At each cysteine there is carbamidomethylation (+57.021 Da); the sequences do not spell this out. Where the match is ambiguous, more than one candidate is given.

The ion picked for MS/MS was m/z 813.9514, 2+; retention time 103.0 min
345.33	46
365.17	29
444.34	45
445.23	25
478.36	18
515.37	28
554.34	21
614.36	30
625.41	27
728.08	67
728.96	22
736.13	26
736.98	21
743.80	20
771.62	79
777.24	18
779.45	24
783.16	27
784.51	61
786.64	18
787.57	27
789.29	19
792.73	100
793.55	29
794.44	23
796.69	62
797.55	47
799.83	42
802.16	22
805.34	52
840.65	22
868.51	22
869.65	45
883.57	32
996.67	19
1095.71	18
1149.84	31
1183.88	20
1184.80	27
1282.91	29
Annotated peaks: 345.33 y3 | 444.34 y4 | 515.37 y5 | 614.36 y6 | 840.65 y8 | 787.57 b8 | 1183.88 b12 | 1282.91 b13 | 805.34 prec-H2O 2+
Leading candidate: EAVSDADVIIVAVPTK
Posterior probability: 0.90
PTMs: none; Calculated monoisotopic mass: 1625.8876 Da; Mass error: +0.4 ppm; Bonds covered: 5 of 15; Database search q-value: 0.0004; Protein's organism: Bacillus subtilis; Measured neutral mass: 1625.888 Da; Residues whose order the peaks leave open: E1-V8, P14-K16

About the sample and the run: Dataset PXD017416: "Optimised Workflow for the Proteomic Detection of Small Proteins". Sample organism: Bacillus subtilis subsp. subtilis str. 168. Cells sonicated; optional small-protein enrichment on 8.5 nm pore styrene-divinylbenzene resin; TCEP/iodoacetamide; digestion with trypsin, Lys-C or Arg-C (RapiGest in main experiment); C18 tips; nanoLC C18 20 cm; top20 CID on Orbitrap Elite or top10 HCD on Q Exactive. Experimental condition: strain: 168 trp+; material: cells; extract: Lys-C digest; method: LTQ Orbitrap Elite, CID. Proteins were subjected to digestion with trypsin. Spectra were acquired by CID fragmentation. MS2 resolution: low (0.5 m/z tolerance).